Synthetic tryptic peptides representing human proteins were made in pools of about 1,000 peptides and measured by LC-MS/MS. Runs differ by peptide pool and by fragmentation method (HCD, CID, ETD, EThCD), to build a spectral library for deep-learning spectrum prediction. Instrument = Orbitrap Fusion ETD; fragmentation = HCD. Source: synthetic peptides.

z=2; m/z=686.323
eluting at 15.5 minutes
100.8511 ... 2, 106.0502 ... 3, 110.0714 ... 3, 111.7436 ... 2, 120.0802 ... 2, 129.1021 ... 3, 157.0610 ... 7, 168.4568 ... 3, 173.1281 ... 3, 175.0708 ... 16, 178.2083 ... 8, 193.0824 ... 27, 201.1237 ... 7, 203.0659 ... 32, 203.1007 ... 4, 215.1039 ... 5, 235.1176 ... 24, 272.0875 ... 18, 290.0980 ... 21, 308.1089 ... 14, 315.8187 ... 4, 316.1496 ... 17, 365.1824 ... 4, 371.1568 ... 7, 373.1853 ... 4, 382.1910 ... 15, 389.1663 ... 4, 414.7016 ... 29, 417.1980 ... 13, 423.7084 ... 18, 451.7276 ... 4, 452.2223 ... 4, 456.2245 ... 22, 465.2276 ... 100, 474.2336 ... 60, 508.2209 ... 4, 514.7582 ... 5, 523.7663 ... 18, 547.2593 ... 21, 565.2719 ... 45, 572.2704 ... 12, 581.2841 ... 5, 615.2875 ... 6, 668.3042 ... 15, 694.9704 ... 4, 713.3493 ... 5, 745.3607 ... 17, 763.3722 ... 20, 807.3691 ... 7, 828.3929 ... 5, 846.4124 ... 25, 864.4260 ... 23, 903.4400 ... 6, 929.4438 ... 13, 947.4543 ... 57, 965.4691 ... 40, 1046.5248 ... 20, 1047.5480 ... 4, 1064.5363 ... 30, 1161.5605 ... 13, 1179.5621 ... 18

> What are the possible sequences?
* HPATGTPTTTVDSS | highly likely

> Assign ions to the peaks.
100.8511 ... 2 ?, 106.0502 ... 3 y1, 110.0714 ... 3 Imm-H, 111.7436 ... 2 ?, 120.0802 ... 2 ?, 129.1021 ... 3 ?, 157.0610 ... 7 ?, 168.4568 ... 3 ?, 173.1281 ... 3 int TV-CO, 175.0708 ... 16 y2-H2O, 178.2083 ... 8 ?, 193.0824 ... 27 y2, 201.1237 ... 7 int TV, 203.0659 ... 32 int DS, 203.1007 ... 4 int TT, 215.1039 ... 5 int VD, 235.1176 ... 24 b2, 272.0875 ... 18 ?, 290.0980 ... 21 y3-H2O, 308.1089 ... 14 y3, 315.8187 ... 4 ?, 316.1496 ... 17 int TVD, 365.1824 ... 4 ?, 371.1568 ... 7 ?, 373.1853 ... 4 b8-H2O(2+), 382.1910 ... 15 b8(2+), 389.1663 ... 4 y4-H2O, 414.7016 ... 29 ?, 417.1980 ... 13 int TTVD, 423.7084 ... 18 b9-H2O(2+), 451.7276 ... 4 ?, 452.2223 ... 4 ?, 456.2245 ... 22 ?, 465.2276 ... 100 ?, 474.2336 ... 60 b10-H2O(2+), 508.2209 ... 4 y5, 514.7582 ... 5 ?, 523.7663 ... 18 b11-H2O(2+), 547.2593 ... 21 b6-H2O, 565.2719 ... 45 b6, 572.2704 ... 12 ?, 581.2841 ... 5 b12-H2O(2+), 615.2875 ... 6 ?, 668.3042 ... 15 ?, 694.9704 ... 4 ?, 713.3493 ... 5 ?, 745.3607 ... 17 b8-H2O, 763.3722 ... 20 b8, 807.3691 ... 7 y8, 828.3929 ... 5 ?, 846.4124 ... 25 b9-H2O, 864.4260 ... 23 b9, 903.4400 ... 6 ?, 929.4438 ... 13 ?, 947.4543 ... 57 b10-H2O, 965.4691 ... 40 b10, 1046.5248 ... 20 b11-H2O, 1047.5480 ... 4 ?, 1064.5363 ... 30 b11, 1161.5605 ... 13 b12-H2O, 1179.5621 ... 18 b12

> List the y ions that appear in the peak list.
y1, y2, y3, y5 and y8.